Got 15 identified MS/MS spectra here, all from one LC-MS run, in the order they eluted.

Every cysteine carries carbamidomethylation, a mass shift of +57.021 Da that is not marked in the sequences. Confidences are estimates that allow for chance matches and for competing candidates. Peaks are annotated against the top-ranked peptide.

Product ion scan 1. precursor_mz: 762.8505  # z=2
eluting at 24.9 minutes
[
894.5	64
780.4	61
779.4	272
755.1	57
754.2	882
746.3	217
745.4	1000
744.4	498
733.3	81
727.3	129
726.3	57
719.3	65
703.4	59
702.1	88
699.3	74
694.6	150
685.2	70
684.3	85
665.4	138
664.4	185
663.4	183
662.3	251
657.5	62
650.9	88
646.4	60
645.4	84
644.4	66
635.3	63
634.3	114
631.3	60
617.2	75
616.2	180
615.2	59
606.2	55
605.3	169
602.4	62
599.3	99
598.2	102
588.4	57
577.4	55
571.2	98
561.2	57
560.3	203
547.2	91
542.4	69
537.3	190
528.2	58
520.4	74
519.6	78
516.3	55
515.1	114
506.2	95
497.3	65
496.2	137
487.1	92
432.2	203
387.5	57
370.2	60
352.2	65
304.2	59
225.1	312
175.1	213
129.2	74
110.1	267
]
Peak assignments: 175.1 (y1) | 537.3 (y4) | 665.4 (y5) | 779.4 (y7) | 894.5 (y8) | 650.9 (y11²⁺) | 694.6 (y12²⁺) | 225.1 (b2) | 631.3 (b5) | 370.2 (b3-H2O) | 754.2 (prec-H2O²⁺) | 780.4 (y7+i)
First choice: HSYENDGGQPHKR
Match confidence: high
Could also be: none in contention
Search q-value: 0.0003
Stretches of unproven order: Y3-N5, P10-K12

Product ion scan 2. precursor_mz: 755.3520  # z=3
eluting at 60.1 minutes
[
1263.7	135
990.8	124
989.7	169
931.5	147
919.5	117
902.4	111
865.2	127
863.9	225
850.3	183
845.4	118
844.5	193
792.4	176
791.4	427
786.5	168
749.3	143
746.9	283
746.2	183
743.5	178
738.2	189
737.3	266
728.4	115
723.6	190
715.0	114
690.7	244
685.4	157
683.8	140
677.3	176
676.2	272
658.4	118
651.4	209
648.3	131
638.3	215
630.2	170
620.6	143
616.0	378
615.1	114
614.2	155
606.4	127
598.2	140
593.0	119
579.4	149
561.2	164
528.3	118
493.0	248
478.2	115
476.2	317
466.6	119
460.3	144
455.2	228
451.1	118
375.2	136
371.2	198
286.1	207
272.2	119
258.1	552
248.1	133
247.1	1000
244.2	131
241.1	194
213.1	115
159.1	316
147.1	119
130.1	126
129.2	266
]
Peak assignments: 147.1 (y1) | 476.2 (y4) | 676.2 (y6) | 791.4 (y7) | 919.5 (y8) | 460.3 (y8²⁺) | 286.1 (b2) | 685.4 (b5) | 630.2 (b10²⁺) | 737.3 (b12²⁺) | 129.2 (y1-H2O) | 371.2 (y3-H2O) | 902.4 (y8-NH3) | 728.4 (b12-H2O²⁺) | 258.1 (a2) | 579.4 (b9²⁺ or y15³⁺) | 159.1 (Imm-W) | 792.4 (y7+i)
First choice: WVNERVDEETSQDSLSQNK
Match confidence: high
Could also be: none in contention
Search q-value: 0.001
Stretches of unproven order: W1-V2, N3-R5, V6-T10, S14-L15, S16-N18

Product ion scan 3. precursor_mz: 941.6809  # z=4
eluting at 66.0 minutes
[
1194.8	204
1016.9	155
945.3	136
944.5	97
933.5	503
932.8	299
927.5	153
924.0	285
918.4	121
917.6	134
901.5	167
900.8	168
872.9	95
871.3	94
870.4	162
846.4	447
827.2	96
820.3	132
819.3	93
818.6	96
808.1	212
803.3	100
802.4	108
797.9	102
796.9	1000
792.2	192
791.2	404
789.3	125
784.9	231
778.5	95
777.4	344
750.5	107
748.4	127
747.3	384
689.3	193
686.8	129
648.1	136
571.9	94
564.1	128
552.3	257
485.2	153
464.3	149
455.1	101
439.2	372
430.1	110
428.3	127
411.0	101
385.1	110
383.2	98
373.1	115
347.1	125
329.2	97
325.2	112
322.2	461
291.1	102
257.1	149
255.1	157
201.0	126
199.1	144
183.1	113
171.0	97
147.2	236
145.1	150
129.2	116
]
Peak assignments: 147.2 (y1) | 428.3 (y4) | 485.2 (y5) | 870.4 (y8) | 927.5 (y9) | 464.3 (y9²⁺) | 571.9 (y12²⁺) | 808.1 (y17²⁺) | 944.5 (y20²⁺) | 1194.8 (y26²⁺) | 796.9 (y26³⁺) | 430.1 (b4) | 747.3 (b7) | 846.4 (b8) | 917.6 (b9) | 748.4 (b7+i) | 871.3 (y8+i)
First choice: DKADFAVVAGDEASPTTGGSSGENEGTAGSAGPCKGPPSK
Match confidence: high
Could also be: none in contention
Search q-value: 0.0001
Stretches of unproven order: D1-D4, F5-V7, G10-S14, P15-S20, S21-E23, N24-A28, G29-A31, P33-K35, P37-S39

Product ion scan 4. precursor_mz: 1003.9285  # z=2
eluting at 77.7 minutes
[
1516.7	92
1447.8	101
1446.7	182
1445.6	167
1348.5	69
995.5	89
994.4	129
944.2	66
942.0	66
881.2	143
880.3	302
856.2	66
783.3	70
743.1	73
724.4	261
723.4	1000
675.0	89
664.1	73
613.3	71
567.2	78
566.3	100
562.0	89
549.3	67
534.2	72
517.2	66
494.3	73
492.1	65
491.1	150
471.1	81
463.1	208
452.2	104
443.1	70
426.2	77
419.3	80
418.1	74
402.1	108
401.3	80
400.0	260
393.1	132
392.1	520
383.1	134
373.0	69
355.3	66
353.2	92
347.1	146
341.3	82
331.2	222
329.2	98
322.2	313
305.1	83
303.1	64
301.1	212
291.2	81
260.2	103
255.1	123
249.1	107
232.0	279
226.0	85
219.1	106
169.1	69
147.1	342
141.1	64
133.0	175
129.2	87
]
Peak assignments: 322.2 (y2) | 494.3 (y4) | 783.3 (y6) | 880.3 (y7) | 994.4 (y8) | 1348.5 (y12) | 675.0 (y12²⁺) | 1445.6 (y13) | 723.4 (y13²⁺) | 1516.7 (y14) | 232.0 (b2) | 392.1 (b3) | 491.1 (b4) | 562.0 (b5) | 305.1 (y2-NH3) | 419.3 (y3-H2O) | 133.0 (a1) | 463.1 (a4) | 534.2 (a5) | 393.1 (b3+i) | 492.1 (b4+i) | 881.2 (y7+i) | 995.5 (y8+i) | 1446.7 (y13+i)
First choice: CACVAPPSAVNPCEGDFR
Match confidence: high
Could also be: none in contention
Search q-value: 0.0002
Stretches of unproven order: C1-A2, P7-V10, C13-E14, G15-D16, F17-R18

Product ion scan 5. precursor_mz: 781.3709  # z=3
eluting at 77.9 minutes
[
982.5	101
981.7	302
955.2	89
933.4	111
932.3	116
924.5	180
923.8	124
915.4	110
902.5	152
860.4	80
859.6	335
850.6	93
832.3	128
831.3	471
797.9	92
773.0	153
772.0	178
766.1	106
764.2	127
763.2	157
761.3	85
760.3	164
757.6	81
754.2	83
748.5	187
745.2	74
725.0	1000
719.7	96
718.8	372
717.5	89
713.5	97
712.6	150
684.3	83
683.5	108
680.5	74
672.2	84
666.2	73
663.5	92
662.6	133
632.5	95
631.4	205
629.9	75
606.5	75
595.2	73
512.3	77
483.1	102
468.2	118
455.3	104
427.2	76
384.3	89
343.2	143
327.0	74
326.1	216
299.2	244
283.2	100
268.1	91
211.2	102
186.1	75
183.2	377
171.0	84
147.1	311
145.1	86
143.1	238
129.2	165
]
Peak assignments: 147.1 (y1) | 468.2 (y4) | 631.4 (y5) | 760.3 (y6) | 932.3 (y8) | 754.2 (y13²⁺) | 859.6 (y16²⁺) | 725.0 (y20³⁺) | 171.0 (b2) | 268.1 (b3) | 483.1 (b10²⁺) | 129.2 (y1-H2O) | 143.1 (a2) | 831.3 (y7 or y15²⁺) | 981.7 (y18²⁺ or b19²⁺) | 632.5 (y5+i) | 761.3 (y6+i)
First choice: GLPLDEGPGKSTEETAEYSSFK
Match confidence: high
Could also be: none in contention
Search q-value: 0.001
Stretches of unproven order: G1-L2, L4-E6, G7-G9, S11-E14, T15-A16, S19-F21

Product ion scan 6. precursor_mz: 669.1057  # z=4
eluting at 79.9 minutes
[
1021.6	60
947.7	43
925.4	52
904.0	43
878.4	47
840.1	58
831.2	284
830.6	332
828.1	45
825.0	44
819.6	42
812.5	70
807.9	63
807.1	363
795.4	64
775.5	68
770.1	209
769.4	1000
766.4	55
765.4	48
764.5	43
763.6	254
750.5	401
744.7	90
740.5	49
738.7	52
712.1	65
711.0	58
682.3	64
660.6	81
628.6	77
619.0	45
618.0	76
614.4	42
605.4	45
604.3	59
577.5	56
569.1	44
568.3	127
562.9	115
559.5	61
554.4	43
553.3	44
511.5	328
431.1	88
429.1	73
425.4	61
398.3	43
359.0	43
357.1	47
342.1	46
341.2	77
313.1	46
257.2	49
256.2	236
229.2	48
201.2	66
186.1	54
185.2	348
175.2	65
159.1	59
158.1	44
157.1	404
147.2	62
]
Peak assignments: 175.2 (y1) | 425.4 (y3) | 553.3 (y4) | 682.3 (y5) | 795.4 (y6) | 1021.6 (y8) | 568.3 (y9²⁺) | 711.0 (y11²⁺) | 775.5 (y12²⁺) | 840.1 (y13²⁺) | 904.0 (y14²⁺) | 947.7 (y15²⁺) | 769.4 (y19³⁺) | 807.1 (y20³⁺) | 830.6 (y21³⁺) | 185.2 (b2) | 256.2 (b3) | 562.9 (b11²⁺) | 831.2 (y13-H2O²⁺) | 157.1 (a2 or y1-H2O) | 511.5 (y8²⁺ or y12-H2O³⁺) | 750.5 (b20³⁺ or y18³⁺) | 159.1 (Imm-W)
First choice: ALAIGPQESKEEWVNPELEKLHR
Match confidence: high
Could also be: none in contention
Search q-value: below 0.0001
Stretches of unproven order: A1-L2, G5-E8, W13-V14, P16-E17, L21-H22

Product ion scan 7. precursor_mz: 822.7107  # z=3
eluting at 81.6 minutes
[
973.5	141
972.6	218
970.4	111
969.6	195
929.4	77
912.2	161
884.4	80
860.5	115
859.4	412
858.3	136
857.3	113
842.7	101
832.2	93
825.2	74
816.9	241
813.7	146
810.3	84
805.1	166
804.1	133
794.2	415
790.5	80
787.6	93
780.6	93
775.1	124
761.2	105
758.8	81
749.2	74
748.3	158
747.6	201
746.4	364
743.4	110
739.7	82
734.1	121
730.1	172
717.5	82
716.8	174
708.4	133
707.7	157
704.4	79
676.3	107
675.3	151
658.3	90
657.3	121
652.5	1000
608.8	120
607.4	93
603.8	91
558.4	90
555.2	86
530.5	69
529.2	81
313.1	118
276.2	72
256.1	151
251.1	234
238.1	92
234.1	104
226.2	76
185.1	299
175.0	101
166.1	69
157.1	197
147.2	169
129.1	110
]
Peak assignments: 175.0 (y1) | 675.3 (y6) | 746.4 (y7) | 859.4 (y8) | 972.6 (y9) | 603.8 (y11²⁺) | 652.5 (y12²⁺) | 716.8 (y13²⁺) | 832.2 (y15²⁺) | 912.2 (y16²⁺) | 969.6 (y17²⁺) | 794.2 (y22³⁺) | 185.1 (b2) | 256.1 (b3) | 313.1 (b4) | 529.2 (b6) | 157.1 (a2 or y1-H2O) | 238.1 (b3-H2O or y4²⁺) | 804.1 (b15²⁺ or b8) | 816.9 (prec-H2O³⁺) | 860.5 (y8+i) | 973.5 (y9+i)
First choice: SPAGSEDCDDEPPHLIALSSVNR
Match confidence: high
Could also be: none in contention
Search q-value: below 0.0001
Stretches of unproven order: S5-E6, P13-H14, L18-N22

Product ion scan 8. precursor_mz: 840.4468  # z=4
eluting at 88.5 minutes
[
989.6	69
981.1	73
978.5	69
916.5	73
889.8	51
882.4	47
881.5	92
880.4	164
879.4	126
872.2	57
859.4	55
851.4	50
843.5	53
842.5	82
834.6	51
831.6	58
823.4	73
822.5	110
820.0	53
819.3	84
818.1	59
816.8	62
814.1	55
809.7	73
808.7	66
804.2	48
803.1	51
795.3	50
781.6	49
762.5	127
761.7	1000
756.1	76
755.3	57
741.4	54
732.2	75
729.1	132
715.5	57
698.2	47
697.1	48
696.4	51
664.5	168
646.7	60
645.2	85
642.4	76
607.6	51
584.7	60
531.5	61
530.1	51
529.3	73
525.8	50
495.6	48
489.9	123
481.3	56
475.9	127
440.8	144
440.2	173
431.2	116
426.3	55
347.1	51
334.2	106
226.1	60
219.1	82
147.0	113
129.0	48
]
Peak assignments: 147.0 (y1) | 431.2 (y4) | 916.5 (y9) | 729.1 (y20³⁺) | 761.7 (y21³⁺) | 879.4 (b8) | 440.2 (b8²⁺) | 978.5 (b9) | 489.9 (b9²⁺)
First choice: VPIHTLAM(+15.99)VVPPQEPDRTSQETSTALLGVQK
Match confidence: fairly high
Could also be: none in contention
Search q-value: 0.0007
Stretches of unproven order: V1-M8, P12-T22, S23-L27, G28-Q30

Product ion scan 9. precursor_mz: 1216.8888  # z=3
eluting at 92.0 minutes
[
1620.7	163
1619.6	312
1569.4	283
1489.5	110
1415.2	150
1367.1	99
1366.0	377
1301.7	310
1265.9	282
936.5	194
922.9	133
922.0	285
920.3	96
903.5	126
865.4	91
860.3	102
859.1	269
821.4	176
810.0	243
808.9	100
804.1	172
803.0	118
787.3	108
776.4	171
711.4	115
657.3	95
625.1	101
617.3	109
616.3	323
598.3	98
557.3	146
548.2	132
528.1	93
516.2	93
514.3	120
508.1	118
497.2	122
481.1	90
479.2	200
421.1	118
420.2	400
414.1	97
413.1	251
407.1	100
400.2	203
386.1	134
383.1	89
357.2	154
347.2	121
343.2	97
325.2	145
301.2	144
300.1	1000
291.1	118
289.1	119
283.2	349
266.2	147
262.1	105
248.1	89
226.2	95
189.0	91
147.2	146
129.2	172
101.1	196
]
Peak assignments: 147.2 (y1) | 420.2 (y3) | 616.3 (y5) | 776.4 (y6) | 936.5 (y7) | 808.9 (y14²⁺) | 300.1 (b3) | 413.1 (b4) | 514.3 (b5) | 821.4 (b7) | 920.3 (b8) | 598.3 (y5-H2O) | 283.2 (b3-NH3) | 497.2 (b5-NH3) | 657.3 (b6-NH3) | 1619.6 (a15) | 414.1 (b4+i) | 421.1 (y3+i) | 617.3 (y5+i)
First choice: NGQITCFVEACQPAACPQPVKVEGACCPVCLK
Match confidence: fairly high
Could also be: none in contention
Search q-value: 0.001
Stretches of unproven order: N1-Q3, C6-F7, E9-Q18, P19-A25, P28-V29, C30-L31

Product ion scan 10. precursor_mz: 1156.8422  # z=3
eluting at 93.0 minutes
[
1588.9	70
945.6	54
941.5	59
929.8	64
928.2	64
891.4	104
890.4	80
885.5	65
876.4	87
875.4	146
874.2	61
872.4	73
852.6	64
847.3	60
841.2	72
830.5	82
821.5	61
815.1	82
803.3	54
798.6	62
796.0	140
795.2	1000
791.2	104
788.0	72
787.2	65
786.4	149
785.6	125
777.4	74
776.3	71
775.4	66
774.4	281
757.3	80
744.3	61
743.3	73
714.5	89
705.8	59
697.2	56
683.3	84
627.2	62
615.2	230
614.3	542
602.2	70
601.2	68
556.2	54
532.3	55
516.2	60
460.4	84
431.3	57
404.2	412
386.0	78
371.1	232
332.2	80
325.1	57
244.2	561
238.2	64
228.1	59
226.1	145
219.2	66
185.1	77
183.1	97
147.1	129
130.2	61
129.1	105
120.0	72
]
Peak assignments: 147.1 (y1) | 244.2 (y2) | 404.2 (y3) | 614.3 (y5) | 774.4 (y6) | 875.4 (y7) | 795.2 (y14²⁺) | 185.1 (b2) | 332.2 (b3) | 791.2 (b8) | 890.4 (b9) | 129.1 (y1-H2O) | 226.1 (y2-H2O) | 757.3 (y6-NH3) | 371.1 (b4-H2O) | 601.2 (b6-H2O) | 872.4 (b9-H2O) | 120.0 (Imm-F) | 615.2 (y5+i) | 775.4 (y6+i) | 876.4 (y7+i)
First choice: LAFGTEGDVDSASSLNSDNPGTENSQTCPLCPK
Match confidence: fairly high
Could also be: none in contention
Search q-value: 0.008
Stretches of unproven order: L1-A2, G4-D8, D10-N19, P20-Q26, P29-L30

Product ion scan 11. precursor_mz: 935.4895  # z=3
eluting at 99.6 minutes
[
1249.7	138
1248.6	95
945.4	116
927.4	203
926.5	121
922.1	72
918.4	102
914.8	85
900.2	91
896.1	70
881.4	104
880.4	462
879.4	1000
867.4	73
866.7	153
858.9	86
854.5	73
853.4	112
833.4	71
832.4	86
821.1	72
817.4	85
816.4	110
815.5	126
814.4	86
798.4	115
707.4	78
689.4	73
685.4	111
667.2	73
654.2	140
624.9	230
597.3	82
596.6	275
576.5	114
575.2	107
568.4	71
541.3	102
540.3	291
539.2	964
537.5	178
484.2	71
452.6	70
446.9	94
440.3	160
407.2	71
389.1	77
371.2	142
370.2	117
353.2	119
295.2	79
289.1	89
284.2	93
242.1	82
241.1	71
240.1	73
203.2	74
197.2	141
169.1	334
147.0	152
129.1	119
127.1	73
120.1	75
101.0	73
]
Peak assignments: 371.2 (y3) | 539.2 (y5) | 654.2 (y6) | 879.4 (y8) | 440.3 (y8²⁺) | 596.6 (y11²⁺) | 1248.6 (y12) | 624.9 (y12²⁺) | 866.7 (y17²⁺) | 685.4 (b6) | 832.4 (b7) | 945.4 (b8) | 537.5 (b9²⁺) | 353.2 (y3-H2O) | 240.1 (b2-H2O) | 597.3 (b5-NH3) | 667.2 (b6-H2O) | 814.4 (b7-H2O) | 927.4 (b8-H2O) | 798.4 (b15-H2O²⁺) | 120.1 (Imm-F) | 540.3 (y5+i) | 880.4 (y8+i)
First choice: EQKLDAFLQPVSSLGPSQPQDPAPVR
Match confidence: fairly high
Could also be: none in contention
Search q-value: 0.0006
Stretches of unproven order: E1-A6, P10-L14, P16-Q18, P19-Q20, P22-A23, P24-R26

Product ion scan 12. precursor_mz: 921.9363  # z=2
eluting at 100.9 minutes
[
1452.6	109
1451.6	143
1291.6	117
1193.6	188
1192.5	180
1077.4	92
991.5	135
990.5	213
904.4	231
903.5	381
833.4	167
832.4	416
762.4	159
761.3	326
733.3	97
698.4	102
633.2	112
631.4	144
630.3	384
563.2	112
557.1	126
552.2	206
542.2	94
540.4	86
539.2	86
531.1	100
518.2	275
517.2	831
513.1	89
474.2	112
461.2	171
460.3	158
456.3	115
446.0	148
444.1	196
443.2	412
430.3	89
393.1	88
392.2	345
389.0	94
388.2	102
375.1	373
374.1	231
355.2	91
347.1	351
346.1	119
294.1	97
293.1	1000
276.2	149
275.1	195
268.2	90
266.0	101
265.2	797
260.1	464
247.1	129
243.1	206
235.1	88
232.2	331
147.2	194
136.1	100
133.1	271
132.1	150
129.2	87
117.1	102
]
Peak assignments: 147.2 (y1) | 347.1 (y3) | 460.3 (y4) | 517.2 (y5) | 630.3 (y6) | 761.3 (y7) | 832.4 (y8) | 903.5 (y9) | 990.5 (y10) | 1077.4 (y11) | 539.2 (y11²⁺) | 1192.5 (y12) | 1291.6 (y13) | 1451.6 (y14) | 293.1 (b2) | 392.2 (b3) | 552.2 (b4) | 275.1 (b2-H2O) | 374.1 (b3-H2O) | 633.2 (b5-H2O) | 265.2 (a2) | 136.1 (Imm-Y) | 393.1 (b3+i) | 518.2 (y5+i) | 631.4 (y6+i) | 762.4 (y7+i) | 833.4 (y8+i) | 904.4 (y9+i) | 991.5 (y10+i) | 1452.6 (y14+i)
First choice: EYVCVDSSAAMLGLAEK
Match confidence: high
Could also be: none in contention
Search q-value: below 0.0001
Stretches of unproven order: E1-Y2, A15-E16

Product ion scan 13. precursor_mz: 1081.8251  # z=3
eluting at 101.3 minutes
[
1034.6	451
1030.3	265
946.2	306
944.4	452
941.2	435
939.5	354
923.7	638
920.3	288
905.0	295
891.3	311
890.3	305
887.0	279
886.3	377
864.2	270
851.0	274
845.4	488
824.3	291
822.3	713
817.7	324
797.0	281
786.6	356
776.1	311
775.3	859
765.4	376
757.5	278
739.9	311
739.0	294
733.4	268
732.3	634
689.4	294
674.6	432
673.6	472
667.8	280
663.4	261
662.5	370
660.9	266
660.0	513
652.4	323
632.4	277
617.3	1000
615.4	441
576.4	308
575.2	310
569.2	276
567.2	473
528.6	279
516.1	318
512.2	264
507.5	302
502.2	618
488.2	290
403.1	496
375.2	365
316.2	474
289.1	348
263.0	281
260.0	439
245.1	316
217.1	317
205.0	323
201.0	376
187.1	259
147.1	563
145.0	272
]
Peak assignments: 147.1 (y1) | 375.2 (y3) | 488.2 (y4) | 575.2 (y5) | 662.5 (y6) | 822.3 (y7) | 1034.6 (y9) | 187.1 (b2) | 403.1 (b4) | 502.2 (b5) | 944.4 (b9) | 920.3 (y8-NH3) | 260.0 (y2 or a3) | 617.3 (b6 or b12²⁺)
First choice: ADTDVDKAQSSDLMLDTSSLDPDCSSIDIK picked at isotope +1
Match confidence: fairly high
Could also be: none in contention
Stretches of unproven order: A1-D2, T3-D4, D6-Q9, S10-D21, P22-D23, D28-I29

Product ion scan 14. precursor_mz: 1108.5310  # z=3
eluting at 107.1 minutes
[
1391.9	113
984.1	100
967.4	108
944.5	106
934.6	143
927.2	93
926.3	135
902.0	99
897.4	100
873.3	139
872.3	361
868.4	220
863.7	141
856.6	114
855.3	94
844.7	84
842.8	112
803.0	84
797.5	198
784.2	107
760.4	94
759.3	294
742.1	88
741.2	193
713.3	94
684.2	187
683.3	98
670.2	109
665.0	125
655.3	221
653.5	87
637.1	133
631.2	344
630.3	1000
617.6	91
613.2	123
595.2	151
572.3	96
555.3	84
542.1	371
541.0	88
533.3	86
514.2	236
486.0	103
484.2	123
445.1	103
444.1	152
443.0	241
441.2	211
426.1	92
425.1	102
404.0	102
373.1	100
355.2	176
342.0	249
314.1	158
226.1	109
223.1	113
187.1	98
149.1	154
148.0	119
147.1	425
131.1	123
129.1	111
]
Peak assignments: 147.1 (y1) | 533.3 (y4) | 630.3 (y5) | 759.3 (y6) | 872.3 (y7) | 1391.9 (y25²⁺) | 314.1 (b3) | 443.0 (b4) | 542.1 (b5) | 655.3 (b6) | 934.6 (b17²⁺) | 129.1 (y1-H2O) | 613.2 (y5-NH3) | 425.1 (b4-H2O) | 514.2 (a5) | 631.2 (y5+i) | 760.4 (y6+i) | 873.3 (y7+i)
First choice: TPDEVLEAEAEPKAEEELAVDSVLEPEQEK
Match confidence: high
Could also be: none in contention
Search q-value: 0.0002
Stretches of unproven order: T1-D3, E7-E17, L18-V23, E27-E29

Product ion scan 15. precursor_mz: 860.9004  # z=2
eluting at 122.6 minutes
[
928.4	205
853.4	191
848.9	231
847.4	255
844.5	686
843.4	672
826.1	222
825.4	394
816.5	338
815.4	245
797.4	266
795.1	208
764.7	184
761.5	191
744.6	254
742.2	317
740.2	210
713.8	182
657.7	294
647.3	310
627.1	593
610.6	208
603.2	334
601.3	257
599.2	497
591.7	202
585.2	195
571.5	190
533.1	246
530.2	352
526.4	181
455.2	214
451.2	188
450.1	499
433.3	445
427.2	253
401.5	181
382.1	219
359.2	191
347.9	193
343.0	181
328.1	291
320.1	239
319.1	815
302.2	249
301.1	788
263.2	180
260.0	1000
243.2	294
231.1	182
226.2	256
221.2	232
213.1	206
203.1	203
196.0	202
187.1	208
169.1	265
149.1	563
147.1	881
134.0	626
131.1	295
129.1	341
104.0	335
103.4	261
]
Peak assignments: 134.0 (y1) | 319.1 (y3) | 450.1 (y4) | 761.5 (y7) | 243.2 (b2) | 530.2 (b5) | 104.0 (Imm-M) | 451.2 (y4+i)
First choice: LEGTEDLSDVLVMQGD
Match confidence: fairly high
Could also be: none in contention
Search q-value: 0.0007
Stretches of unproven order: L1-E2, G3-E5, D6-D9, V10-V12, Q14-G15

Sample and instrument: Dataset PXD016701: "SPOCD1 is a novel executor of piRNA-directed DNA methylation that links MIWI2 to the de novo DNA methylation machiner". The sample was prepared from Mus musculus. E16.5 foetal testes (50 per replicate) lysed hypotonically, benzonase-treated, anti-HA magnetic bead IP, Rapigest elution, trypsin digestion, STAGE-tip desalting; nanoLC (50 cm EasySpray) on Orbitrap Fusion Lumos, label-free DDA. Sample details: material: foetal testis; time: embryonic day 16.5; genotype: wild type; treatment: benzonase; extract: anti-HA immunoprecipitation. Digest: trypsin. Instrument and fragmentation method: Orbitrap Fusion Lumos, HCD. Fragment masses are of low resolution, good to about 0.5 m/z.